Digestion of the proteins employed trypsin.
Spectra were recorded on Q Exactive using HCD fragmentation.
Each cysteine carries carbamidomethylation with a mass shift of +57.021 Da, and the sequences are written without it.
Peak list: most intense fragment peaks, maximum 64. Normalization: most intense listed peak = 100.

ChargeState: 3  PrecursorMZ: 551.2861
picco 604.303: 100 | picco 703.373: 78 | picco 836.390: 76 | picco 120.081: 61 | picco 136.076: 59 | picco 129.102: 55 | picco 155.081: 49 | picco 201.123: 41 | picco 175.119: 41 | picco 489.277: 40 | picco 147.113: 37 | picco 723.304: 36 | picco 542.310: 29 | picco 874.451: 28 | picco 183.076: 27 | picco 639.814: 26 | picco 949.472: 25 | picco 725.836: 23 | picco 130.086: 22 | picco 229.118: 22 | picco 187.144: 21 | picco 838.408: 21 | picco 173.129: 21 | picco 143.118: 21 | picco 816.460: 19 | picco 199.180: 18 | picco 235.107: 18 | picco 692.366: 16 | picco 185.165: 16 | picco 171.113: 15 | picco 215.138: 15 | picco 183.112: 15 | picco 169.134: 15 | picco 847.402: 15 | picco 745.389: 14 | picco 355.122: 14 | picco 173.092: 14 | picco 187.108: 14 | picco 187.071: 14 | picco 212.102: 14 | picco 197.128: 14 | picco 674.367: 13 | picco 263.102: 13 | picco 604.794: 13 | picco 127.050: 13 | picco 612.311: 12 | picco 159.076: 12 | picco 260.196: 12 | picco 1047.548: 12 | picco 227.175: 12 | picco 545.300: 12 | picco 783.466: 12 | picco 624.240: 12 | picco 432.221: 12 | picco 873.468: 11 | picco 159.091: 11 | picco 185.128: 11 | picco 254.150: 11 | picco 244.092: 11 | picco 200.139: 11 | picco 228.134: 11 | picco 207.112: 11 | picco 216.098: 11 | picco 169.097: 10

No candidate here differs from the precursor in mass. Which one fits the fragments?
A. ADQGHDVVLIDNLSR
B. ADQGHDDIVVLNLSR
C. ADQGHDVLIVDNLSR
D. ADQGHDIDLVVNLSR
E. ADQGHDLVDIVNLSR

C

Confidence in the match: 99%
Interpreted peaks: {"y1+": 175.119, "y4+": 489.277, "y5+": 604.303, "y6+": 703.373, "y7+": 816.460, "b2+": 187.071, "b6+": 624.240, "b7+": 723.304, "b8+": 836.390, "b9+": 949.472, "b4-NH3+": 355.122, "a2+": 159.076}